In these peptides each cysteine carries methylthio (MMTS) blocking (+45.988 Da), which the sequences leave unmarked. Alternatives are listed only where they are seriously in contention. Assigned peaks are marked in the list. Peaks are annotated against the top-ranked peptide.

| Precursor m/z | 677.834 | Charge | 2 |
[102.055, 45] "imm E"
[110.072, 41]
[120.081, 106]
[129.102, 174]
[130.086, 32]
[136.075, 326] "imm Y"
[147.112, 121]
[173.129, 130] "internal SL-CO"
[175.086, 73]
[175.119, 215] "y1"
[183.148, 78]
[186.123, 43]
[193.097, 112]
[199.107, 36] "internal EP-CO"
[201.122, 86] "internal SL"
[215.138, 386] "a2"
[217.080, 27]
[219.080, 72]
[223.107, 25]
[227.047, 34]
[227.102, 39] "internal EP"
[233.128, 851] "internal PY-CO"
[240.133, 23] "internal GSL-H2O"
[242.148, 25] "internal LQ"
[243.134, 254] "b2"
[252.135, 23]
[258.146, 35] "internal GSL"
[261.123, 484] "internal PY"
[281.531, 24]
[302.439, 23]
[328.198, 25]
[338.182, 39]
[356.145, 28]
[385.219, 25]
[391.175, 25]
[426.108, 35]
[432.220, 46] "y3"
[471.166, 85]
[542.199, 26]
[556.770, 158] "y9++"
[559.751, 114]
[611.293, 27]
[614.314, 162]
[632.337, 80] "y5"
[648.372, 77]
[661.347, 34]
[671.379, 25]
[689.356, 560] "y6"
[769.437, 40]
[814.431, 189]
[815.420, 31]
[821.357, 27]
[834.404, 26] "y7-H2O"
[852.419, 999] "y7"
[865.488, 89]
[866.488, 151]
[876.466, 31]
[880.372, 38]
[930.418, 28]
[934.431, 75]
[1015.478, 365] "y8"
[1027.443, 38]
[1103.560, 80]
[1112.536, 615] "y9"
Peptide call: IEPYYGSLQER
Match probability: 0.99
Could also be: -
Mods: none
Molecular formula: C61H91N15O20
Share of listed intensity explained: 69%
Bond coverage: 7 of 10
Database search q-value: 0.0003
Taxon: Saccharomyces cerevisiae
Observed mass: 1353.653 Da
Order taken from the database: I1-E2, S7-L8, Q9-E10

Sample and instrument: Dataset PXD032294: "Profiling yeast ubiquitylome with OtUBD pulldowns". Taxon: Saccharomyces cerevisiae. The sample: material: whole cell lysate, affinity pulldown eluate; medium: YPD; time: mid-exponential phase. Digestion enzyme: trypsin. The peptides were measured on Q Exactive.